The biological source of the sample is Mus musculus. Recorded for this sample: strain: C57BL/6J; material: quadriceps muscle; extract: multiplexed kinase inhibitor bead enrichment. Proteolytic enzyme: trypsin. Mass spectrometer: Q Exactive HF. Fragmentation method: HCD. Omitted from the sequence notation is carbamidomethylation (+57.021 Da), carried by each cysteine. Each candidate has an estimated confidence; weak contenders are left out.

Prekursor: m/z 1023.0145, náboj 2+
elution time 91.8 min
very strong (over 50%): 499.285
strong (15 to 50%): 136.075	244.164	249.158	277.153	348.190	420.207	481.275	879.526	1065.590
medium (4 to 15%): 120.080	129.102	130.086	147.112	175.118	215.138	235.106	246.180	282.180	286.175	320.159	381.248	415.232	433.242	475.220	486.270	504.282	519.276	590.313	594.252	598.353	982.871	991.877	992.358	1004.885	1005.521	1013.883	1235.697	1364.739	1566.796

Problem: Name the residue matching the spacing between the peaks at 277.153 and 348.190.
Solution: Here the gap is 71.037, a match for alanine (A) with its residue mass of 71.037.

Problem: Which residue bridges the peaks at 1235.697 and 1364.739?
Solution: The gap equals 129.042 and corresponds to glutamate (E), which has a residue mass of 129.043.

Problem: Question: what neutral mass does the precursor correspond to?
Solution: 2044.014 Da, found by subtracting 1.00728 from the m/z and multiplying the difference by 2.

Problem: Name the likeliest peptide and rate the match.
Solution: IYAMN[Deamidated]SEGLGEPALVPGTPK
Posterior probability: 0.99

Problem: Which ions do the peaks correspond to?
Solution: 129.102 (y1-18), 130.086 (y1-17), 136.075 (Y immonium), 147.112 (y1), 235.106 (internal YA), 244.164 (y2), 249.158 (a2), 277.153 (b2), 282.180 (internal PAL), 348.190 (b3), 381.248 (internal PALV), 481.275 (y5-18), 499.285 (y5), 594.252 (b5), 598.353 (y6), 879.526 (y9), 1065.590 (y11), 1235.697 (y13), 1364.739 (y14), 1566.796 (y16)

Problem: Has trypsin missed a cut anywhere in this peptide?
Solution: No.

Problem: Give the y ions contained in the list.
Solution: y1, y2, y5, y6, y9, y11, y13, y14 and y16.